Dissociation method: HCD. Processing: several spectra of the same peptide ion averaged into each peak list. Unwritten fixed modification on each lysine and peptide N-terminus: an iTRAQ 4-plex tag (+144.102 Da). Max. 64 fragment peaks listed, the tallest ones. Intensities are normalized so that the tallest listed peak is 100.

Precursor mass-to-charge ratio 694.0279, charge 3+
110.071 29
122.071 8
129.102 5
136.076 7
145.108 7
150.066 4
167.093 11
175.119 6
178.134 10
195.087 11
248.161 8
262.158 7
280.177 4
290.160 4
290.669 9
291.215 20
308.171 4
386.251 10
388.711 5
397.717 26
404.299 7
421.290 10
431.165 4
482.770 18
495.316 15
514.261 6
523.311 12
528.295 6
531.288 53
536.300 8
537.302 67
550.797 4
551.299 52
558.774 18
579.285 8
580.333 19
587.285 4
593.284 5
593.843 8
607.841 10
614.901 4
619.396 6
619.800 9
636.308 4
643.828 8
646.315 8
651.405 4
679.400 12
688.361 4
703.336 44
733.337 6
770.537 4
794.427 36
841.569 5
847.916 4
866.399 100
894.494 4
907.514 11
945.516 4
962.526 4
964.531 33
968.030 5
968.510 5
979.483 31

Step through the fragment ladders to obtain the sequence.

Given a precursor m/z of 694.0279 and a charge of 3+, the neutral mass equals 2079.062 Da.

y series, C-terminal end first, starting from the mass of water plus a proton (19.018):
y1 175.119: +156.101 = R
y? 531.288: +356.169 = a gap, left open
y? 646.315: +115.027 = D
y? 703.336: +57.021 = G
y? 866.399: +163.063 = Y
y? 979.483: +113.084 = L/I
MH+ minus the last y ion: 1100.59 = a gap, left open

Starting from a proton (1.007), the b series reads from the N-terminus:
b? 386.251: +385.244 = perhaps L/I + Q, after taking off the terminal +144.10 (order unknown)
b? 523.311: +137.060 = H
b? 580.333: +57.022 = G
b? 679.400: +99.067 = V
b? 794.427: +115.027 = D
b? 907.514: +113.087 = L/I
b? 964.531: +57.017 = G

Given the precursor mass, the b ion at 964.531 and the y ion at 979.483 break bonds that are 137.06 apart: H

That gives <385.244>HGVDLGHLYGD<356.169>R; these steps do not settle the rest. I and L are not distinguished.

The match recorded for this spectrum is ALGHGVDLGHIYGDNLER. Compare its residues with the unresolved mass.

(itraq4)-ALG weighs 385.245, for the gap of 385.244.
NLE weighs 356.170, for the gap of 356.169.
Calculated mass 2079.062 Da; observed 2079.062 Da.

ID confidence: near certain, 99%
Labelled peaks: 110.071 imm. H, 136.076 imm. Y, 145.108 whole tag, 167.093 int GH-CO, 175.119 y1, 195.087 int GH, 262.158 b4++, 290.669 b5++, 308.171 int LGH, 386.251 b3, 388.711 b7-H2O++, 397.717 b7++, 482.770 b9++, 495.316 a4, 514.261 y4-NH3, 523.311 b4, 531.288 y4, 551.299 b10++, 558.774 y9++, 580.333 b5, 587.285 y10++, 607.841 b11++, 643.828 y11++, 646.315 y5, 651.405 a6, 679.400 b6, 703.336 y6, 794.427 b7, 847.916 y15++, 866.399 y7, 907.514 b8, 964.531 b9, 979.483 y8